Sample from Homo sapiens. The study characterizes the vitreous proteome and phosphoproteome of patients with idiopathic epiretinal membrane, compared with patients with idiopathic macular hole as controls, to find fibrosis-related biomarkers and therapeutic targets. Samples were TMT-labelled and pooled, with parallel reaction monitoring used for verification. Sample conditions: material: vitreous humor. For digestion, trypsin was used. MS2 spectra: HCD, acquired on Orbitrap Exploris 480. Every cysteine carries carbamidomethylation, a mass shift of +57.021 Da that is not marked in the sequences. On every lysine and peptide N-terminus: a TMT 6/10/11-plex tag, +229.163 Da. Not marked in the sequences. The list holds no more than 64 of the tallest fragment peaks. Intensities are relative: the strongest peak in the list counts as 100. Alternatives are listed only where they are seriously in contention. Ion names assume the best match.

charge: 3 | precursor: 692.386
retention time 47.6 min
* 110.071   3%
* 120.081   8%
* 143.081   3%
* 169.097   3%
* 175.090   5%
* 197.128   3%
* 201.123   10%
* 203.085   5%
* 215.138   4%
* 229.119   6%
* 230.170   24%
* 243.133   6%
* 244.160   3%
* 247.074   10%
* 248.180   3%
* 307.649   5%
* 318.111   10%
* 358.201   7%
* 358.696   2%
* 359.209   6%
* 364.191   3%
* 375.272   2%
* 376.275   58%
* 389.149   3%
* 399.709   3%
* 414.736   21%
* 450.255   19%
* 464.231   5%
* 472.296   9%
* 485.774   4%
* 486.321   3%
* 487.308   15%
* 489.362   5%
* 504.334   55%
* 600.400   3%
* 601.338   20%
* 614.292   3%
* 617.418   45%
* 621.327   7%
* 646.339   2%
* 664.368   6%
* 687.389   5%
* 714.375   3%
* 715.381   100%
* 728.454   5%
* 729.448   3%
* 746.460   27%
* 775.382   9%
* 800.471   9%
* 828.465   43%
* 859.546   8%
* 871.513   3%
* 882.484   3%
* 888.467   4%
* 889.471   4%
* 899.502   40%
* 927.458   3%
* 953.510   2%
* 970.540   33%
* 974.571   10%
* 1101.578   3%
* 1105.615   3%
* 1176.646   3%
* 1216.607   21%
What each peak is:
- 376.275: y1+
- 504.334: y2+
- 617.418: y3+
- 746.460: y4+
- 859.546: y5+
- 974.571: y6+
- 1105.615: y7+
- 1176.646: y8+
- 359.209: b1+
- 472.296: b2+
- 601.338: b3+
- 715.381: b4+
- 828.465: b5+
- 899.502: b6+
- 970.540: b7+
- 1101.578: b8+
- 1216.607: b9+
- 486.321: y2-H2O+
- 487.308: y2-NH3+
- 244.160: y2-NH3++
- 728.454: y4-H2O+
- 882.484: b6-NH3+
- 953.510: b7-NH3+
- 687.389: a4+
- 800.471: a5+
- 871.513: a6+
- 143.081: int. AA
- 175.090: int. AM-CO
- 201.123: int. DL-CO
- 203.085: int. AM
- 215.138: int. LE-CO
- 229.119: int. DL
- 243.133: int. LE
- 247.074: int. MD
- 318.111: int. AMD
- 389.149: int. AAMD
- 230.170: whole tag
Sequences that fit: {"ELENLAAMDLELQK": "99%"}
Calculated mass: 2074.1386 Da | Explained intensity: 81% | Bond coverage: 13 of 13 | From protein: Secretogranin-1 (CHGB, P05060) | Taxon: Homo sapiens